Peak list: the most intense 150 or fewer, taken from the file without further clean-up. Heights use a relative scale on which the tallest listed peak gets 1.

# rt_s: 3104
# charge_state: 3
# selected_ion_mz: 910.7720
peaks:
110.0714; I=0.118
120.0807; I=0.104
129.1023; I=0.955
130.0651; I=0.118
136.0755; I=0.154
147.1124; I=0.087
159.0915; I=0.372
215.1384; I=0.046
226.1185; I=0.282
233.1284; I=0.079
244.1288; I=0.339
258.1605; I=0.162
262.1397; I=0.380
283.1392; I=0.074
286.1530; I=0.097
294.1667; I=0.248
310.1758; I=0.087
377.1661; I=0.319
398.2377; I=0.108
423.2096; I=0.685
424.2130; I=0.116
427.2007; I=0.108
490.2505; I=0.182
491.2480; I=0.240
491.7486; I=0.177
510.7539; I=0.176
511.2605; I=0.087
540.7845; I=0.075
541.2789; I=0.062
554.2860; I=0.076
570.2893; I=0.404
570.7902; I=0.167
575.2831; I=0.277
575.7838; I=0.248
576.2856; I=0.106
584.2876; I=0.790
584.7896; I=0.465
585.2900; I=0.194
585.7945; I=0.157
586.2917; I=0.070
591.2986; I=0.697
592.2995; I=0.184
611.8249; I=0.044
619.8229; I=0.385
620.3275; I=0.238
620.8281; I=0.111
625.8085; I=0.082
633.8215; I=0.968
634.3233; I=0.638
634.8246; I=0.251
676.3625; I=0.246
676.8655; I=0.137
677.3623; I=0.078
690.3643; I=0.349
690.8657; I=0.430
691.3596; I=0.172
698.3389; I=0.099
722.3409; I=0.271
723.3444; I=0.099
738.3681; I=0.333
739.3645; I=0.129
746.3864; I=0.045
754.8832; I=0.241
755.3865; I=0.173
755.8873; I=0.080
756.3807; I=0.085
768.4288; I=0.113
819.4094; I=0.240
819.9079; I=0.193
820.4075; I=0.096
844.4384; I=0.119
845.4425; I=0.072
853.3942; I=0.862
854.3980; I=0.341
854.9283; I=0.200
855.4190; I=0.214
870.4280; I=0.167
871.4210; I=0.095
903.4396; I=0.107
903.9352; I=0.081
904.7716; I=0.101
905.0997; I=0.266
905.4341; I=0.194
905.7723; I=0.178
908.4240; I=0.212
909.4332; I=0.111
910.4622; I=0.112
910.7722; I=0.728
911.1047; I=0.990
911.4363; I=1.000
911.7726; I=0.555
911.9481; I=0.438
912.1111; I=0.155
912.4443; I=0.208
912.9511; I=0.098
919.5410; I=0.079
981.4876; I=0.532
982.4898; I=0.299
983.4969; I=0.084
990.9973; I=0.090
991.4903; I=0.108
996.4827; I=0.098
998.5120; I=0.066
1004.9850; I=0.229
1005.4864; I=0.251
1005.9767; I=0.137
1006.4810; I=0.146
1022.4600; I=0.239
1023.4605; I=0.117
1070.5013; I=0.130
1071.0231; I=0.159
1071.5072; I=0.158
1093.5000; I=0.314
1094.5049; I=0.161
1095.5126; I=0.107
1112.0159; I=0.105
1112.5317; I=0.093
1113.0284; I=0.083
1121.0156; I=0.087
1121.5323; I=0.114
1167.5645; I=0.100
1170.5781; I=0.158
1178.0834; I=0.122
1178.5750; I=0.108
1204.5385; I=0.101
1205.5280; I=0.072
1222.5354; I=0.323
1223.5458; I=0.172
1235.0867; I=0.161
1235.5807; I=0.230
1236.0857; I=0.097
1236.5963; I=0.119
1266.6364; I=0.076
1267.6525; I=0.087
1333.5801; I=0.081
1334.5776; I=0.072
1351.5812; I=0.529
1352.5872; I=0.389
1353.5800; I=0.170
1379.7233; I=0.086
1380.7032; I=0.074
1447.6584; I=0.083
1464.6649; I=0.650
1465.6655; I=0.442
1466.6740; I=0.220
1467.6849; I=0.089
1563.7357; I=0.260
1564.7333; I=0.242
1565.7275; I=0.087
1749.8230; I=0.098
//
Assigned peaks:
110.0714: imm H
120.0807: imm F
159.0915: imm W
215.1384: TL internal
244.1288: y2-H2O
258.1605: WV-CO internal
262.1397: y2
286.1530: WV internal
294.1667: b2
377.1661: y3
423.2096: b3
424.2130: b3+i
427.2007: b7(2+)
490.2505: y4
491.2480: b8(2+)
491.7486: b8(2+)+i
575.2831: b9-H2O(2+)
575.7838: b9-H2O(2+)+i
576.2856: b9-H2O(2+)+2i
584.2876: b9(2+)
584.7896: b9(2+)+i
585.2900: b9(2+)+2i
585.7945: b9(2+)+3i
591.2986: b5
592.2995: b5+i
633.8215: b10(2+)
634.3233: b10(2+)+i
634.8246: b10(2+)+2i
690.3643: b11(2+)
690.8657: b11(2+)+i
722.3409: y6
723.3444: y6+i
738.3681: b6
754.8832: b12(2+)
755.3865: b12(2+)+i
755.8873: b12(2+)+2i
819.4094: b13(2+)
819.9079: b13(2+)+i
820.4075: b13(2+)+2i
853.3942: b7
854.3980: b7+i
854.9283: b14(2+)
903.4396: b15-NH3(2+)
903.9352: b15-NH3(2+)+i
904.7716: precursor-H2O(3+)
905.0997: precursor-NH3(3+)
905.4341: precursor-NH3(3+)+i
905.7723: precursor-NH3(3+)+2i
908.4240: y7
909.4332: y7+i
910.7722: precursor(3+)
911.1047: precursor(3+)+i
911.4363: precursor(3+)+2i
911.7726: precursor(3+)+3i
981.4876: b8
982.4898: b8+i
983.4969: b8+2i
1004.9850: b16(2+)
1005.4864: b16(2+)+i
1022.4600: y8
1023.4605: y8+i
1070.5013: b17(2+)
1093.5000: y9
1094.5049: y9+i
1095.5126: y9+2i
1112.0159: b18-H2O(2+)
1167.5645: b9
1204.5385: y10-H2O
1222.5354: y10
1223.5458: y10+i
1235.0867: b20(2+)
1235.5807: b20(2+)+i
1236.0857: b20(2+)+2i
1236.5963: b20(2+)+3i
1266.6364: b10
1333.5801: y11-H2O
1334.5776: y11-H2O+i
1351.5812: y11
1352.5872: y11+i
1353.5800: y11+2i
1379.7233: b11
1464.6649: y12
1465.6655: y12+i
1466.6740: y12+2i
1467.6849: y12+3i
1563.7357: y13
1564.7333: y13+i
1565.7275: y13+2i
1749.8230: y14
Ranking: {"RHEPAFDKWVIEEANWMTLDKD": "99%"}
PTMs: none
Share of listed intensity explained: 73%
Source protein: Glycine N-methyltransferase (GNMT, Q14749)
Observed mass: 2729.294 Da
Order taken from the database: R1-H2, P4-A5, K21-D22

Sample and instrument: The origin of the sample is Homo sapiens. The method of fragmentation was HCD.